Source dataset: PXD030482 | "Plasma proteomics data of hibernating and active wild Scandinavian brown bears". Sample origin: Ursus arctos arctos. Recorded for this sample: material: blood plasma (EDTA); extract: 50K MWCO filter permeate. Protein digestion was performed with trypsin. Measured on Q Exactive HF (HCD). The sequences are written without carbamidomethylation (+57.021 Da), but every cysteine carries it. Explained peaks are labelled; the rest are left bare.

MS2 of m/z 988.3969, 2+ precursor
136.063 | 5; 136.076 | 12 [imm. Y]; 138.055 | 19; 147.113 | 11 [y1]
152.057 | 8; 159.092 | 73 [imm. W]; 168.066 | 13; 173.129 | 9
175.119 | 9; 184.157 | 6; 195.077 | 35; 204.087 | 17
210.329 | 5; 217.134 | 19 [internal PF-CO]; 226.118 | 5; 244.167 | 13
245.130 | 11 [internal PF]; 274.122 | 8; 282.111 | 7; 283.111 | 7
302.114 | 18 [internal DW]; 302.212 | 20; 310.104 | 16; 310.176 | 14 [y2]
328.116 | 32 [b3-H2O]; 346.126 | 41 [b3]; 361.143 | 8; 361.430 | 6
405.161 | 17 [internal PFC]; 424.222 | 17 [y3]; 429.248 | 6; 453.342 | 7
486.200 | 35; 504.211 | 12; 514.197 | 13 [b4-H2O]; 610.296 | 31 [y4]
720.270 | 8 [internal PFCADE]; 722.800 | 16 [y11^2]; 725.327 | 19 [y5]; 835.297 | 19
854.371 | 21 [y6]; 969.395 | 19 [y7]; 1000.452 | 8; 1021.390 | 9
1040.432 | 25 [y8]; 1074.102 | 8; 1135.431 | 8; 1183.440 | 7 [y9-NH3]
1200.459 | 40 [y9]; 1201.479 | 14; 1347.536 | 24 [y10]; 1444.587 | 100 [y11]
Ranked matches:
* ETDWPFCADEDWNYK (confidence 0.99)
Elemental formula: C89H114N20O30S | Monoisotopic mass: 1974.7730 Da | Precursor error: +3.1 ppm | Share of listed intensity explained: 63% | Cleavages seen: 12 of 14